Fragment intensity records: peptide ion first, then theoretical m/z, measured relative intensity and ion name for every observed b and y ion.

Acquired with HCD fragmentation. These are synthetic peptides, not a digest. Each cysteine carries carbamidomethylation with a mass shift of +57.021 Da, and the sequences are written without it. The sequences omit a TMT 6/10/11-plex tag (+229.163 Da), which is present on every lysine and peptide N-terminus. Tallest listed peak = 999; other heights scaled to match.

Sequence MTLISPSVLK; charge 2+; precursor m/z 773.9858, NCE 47
Mz 361.211 Int 779 (b1+)
Mz 376.276 Int 569 (y1+)
Mz 462.258 Int 999 (b2+)
Mz 489.360 Int 270 (y2+)
Mz 575.342 Int 569 (b3+)
Mz 588.428 Int 70 (y3+)
Mz 675.460 Int 40 (y4+)
Mz 688.427 Int 180 (b4+)
Mz 772.513 Int 150 (y5+)
Mz 775.459 Int 90 (b5+)
Mz 859.545 Int 70 (y6+)
Mz 959.543 Int 20 (b7+)
Mz 972.629 Int 10 (y7+)

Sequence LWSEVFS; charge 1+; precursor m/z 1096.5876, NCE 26
Mz 253.118 Int 10 (y2+)
Mz 343.254 Int 260 (b1+)
Mz 529.334 Int 250 (b2+)
Mz 616.366 Int 150 (b3+)
Mz 745.408 Int 749 (b4+)
Mz 754.341 Int 20 (y6+)
Mz 844.477 Int 999 (b5+)
Mz 991.545 Int 679 (b6+)

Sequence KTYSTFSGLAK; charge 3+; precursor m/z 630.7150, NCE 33
Mz 294.218 Int 178 (b1++)
Mz 344.742 Int 214 (b2++)
Mz 376.276 Int 642 (y1+)
Mz 426.273 Int 464 (b3++)
Mz 447.313 Int 999 (y2+)
Mz 469.789 Int 500 (b4++)
Mz 520.313 Int 892 (b5++)
Mz 560.397 Int 250 (y3+)
Mz 587.428 Int 107 (b1+)
Mz 593.847 Int 856 (b6++)
Mz 617.418 Int 820 (y4+)
Mz 637.363 Int 892 (b7++)
Mz 665.874 Int 856 (b8++)
Mz 704.450 Int 820 (y5+)
Mz 722.416 Int 392 (b9++)
Mz 757.935 Int 178 (b10++)
Mz 851.539 Int 250 (b3+)
Mz 938.571 Int 36 (b4+)
Mz 952.567 Int 107 (y7+)
Mz 1039.599 Int 178 (y8+)
Mz 1303.710 Int 36 (y10+)

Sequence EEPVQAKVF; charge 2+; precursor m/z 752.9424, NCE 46
Mz 166.086 Int 10 (y1+)
Mz 359.213 Int 999 (b1+)
Mz 488.255 Int 969 (b2+)
Mz 585.308 Int 480 (b3+)
Mz 620.869 Int 30 (b7++)
Mz 622.413 Int 130 (y3+)
Mz 684.377 Int 310 (b4+)
Mz 693.450 Int 130 (y4+)
Mz 812.435 Int 350 (b5+)
Mz 821.508 Int 80 (y5+)
Mz 883.472 Int 120 (b6+)
Mz 920.577 Int 20 (y6+)
Mz 1017.629 Int 50 (y7+)

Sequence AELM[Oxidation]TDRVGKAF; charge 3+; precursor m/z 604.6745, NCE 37
Mz 166.086 Int 54 (y1+)
Mz 237.123 Int 54 (y2+)
Mz 301.207 Int 162 (b1+)
Mz 375.739 Int 54 (y5++)
Mz 430.250 Int 486 (b2+)
Mz 453.790 Int 999 (y6++)
Mz 511.303 Int 513 (y7++)
Mz 531.776 Int 81 (b7++)
Mz 543.334 Int 486 (b3+)
Mz 561.827 Int 108 (y8++)
Mz 594.381 Int 108 (y3+)
Mz 651.403 Int 891 (y4+)
Mz 690.369 Int 162 (b4+)
Mz 691.887 Int 54 (y10++)
Mz 750.471 Int 540 (y5+)
Mz 756.408 Int 54 (y11++)
Mz 788.450 Int 243 (b10++)
Mz 791.417 Int 27 (b5+)
Mz 906.444 Int 81 (b6+)

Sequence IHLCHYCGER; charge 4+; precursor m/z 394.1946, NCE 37
Mz 175.119 Int 599 (y1+)
Mz 181.095 Int 130 (y3++)
Mz 240.660 Int 180 (b2++)
Mz 297.202 Int 60 (b3++)
Mz 304.162 Int 50 (y2+)
Mz 343.254 Int 999 (b1+)
Mz 361.183 Int 639 (y3+)
Mz 377.218 Int 60 (b4++)
Mz 411.172 Int 160 (y6++)
Mz 480.313 Int 979 (b2+)
Mz 521.214 Int 769 (y4+)
Mz 593.397 Int 400 (b3+)
Mz 684.277 Int 549 (y5+)
Mz 753.428 Int 280 (b4+)
Mz 821.336 Int 110 (y6+)
Mz 981.367 Int 40 (y7+)

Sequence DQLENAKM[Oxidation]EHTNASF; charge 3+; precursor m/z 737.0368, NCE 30
Mz 166.086 Int 200 (y1+)
Mz 253.118 Int 200 (y2+)
Mz 345.197 Int 400 (b1+)
Mz 473.256 Int 200 (b2+)
Mz 539.246 Int 100 (y5+)
Mz 586.340 Int 200 (b3+)
Mz 702.881 Int 500 (b8++)
Mz 715.382 Int 700 (b4+)
Mz 767.403 Int 999 (b9++)
Mz 829.425 Int 200 (b5+)
Mz 835.932 Int 600 (b10++)
Mz 886.456 Int 100 (b11++)
Mz 900.462 Int 100 (b6+)